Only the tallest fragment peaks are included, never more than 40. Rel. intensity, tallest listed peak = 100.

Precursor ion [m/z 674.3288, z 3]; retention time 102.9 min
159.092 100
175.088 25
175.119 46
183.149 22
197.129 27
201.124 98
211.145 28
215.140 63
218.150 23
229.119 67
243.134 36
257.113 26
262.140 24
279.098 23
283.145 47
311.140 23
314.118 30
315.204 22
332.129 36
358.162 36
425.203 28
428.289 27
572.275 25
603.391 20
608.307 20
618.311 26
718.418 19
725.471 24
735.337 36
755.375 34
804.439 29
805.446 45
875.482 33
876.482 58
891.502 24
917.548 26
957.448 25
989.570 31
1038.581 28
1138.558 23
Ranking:
1. EIVNGITSGTWQYFYDK, 0.90
Modified residues: none
Precursor error: +3.3 ppm
Explained intensity: 23%
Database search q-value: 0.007
Order taken from the database: E1-I2, V3-Q12, D16-K17
Peak identities:
262.140	y2
425.203	y3
572.275	y4
735.337	y5
243.134	b2
215.140	a2
159.092	imm(W)

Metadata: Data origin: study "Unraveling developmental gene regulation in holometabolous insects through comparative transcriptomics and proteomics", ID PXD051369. The sample originates from Bombyx mori. Conditions of this sample: material: whole animal; time: pupa, day 3 post-pupation; stage: pupa. Protease for the digest: trypsin. Spectra were recorded on Orbitrap Exploris 480 using HCD fragmentation.